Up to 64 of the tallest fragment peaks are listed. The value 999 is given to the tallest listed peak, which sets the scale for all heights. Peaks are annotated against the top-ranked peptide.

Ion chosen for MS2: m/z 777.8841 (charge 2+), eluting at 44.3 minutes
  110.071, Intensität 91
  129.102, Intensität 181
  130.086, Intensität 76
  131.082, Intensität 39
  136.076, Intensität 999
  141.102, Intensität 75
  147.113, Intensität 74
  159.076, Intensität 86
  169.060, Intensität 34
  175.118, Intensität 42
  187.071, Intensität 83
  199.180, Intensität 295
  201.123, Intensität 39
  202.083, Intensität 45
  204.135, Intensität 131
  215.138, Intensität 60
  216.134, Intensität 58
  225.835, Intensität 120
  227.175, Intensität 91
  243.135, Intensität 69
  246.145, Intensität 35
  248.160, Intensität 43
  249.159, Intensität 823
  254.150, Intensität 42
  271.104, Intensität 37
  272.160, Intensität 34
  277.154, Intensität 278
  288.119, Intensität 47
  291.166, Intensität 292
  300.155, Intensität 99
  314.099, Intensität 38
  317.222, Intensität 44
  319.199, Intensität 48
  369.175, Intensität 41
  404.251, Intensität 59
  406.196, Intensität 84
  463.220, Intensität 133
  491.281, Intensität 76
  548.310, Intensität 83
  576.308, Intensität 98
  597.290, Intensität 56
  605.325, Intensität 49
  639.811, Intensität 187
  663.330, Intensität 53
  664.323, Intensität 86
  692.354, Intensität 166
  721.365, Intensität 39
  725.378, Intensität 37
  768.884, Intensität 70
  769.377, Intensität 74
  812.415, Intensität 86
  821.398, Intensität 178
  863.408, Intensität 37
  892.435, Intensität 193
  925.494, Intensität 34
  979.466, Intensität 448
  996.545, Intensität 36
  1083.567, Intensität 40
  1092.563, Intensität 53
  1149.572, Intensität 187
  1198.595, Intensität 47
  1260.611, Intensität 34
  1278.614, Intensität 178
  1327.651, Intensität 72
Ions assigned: no ion series assigned
Sequences that fit: not identified

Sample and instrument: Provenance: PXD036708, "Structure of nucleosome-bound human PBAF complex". The specimen is from Homo sapiens. Conditions of this sample: strain: Expi293F; material: purified recombinant PBAF complex bound to acetylated nucleosome; treatment: DSS cross-linking with ADP-BeF3. enzyme=trypsin. Fragmentation was carried out by HCD, with Q Exactive as the instrument.